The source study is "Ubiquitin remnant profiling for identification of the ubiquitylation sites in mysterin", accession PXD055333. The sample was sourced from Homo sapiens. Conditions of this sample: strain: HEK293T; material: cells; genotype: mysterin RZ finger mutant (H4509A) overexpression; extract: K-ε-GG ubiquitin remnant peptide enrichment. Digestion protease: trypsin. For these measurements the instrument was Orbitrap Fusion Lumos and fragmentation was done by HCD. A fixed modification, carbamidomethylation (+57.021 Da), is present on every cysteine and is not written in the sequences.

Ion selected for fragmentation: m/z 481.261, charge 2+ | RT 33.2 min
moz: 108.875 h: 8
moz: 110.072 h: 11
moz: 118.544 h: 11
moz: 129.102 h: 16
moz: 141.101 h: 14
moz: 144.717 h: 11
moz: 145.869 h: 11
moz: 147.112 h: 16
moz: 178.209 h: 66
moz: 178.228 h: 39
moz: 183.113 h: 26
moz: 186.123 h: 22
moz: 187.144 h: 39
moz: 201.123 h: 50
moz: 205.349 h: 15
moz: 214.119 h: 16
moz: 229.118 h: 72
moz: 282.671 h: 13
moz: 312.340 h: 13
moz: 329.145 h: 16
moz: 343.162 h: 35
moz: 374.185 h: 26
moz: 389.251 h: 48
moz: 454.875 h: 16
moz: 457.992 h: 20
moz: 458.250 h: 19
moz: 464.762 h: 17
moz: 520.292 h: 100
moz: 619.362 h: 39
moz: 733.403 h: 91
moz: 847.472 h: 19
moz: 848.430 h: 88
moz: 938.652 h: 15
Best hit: LDNVMK[GG]K
Probability correct: 0.99
Modified residues: a diglycine remnant of ubiquitin on K6
Chemical formula: C40H72N12O13S
Calculated mass: 960.5063 Da
Matched intensity: 62%
Backbone bonds with an ion: 6 of 6
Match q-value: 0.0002
Peak assignments: y1+ = 147.11, y2+ = 389.25, y3+ = 520.29, y4+ = 619.36, y5+ = 733.40, y6+ = 848.43, b2+ = 229.12, b3+ = 343.16, y1-H2O+ = 129.10, a2+ = 201.12, internal NV-CO = 186.12, internal NV = 214.12, internal DNV = 329.15, internal MK[GG] = 374.19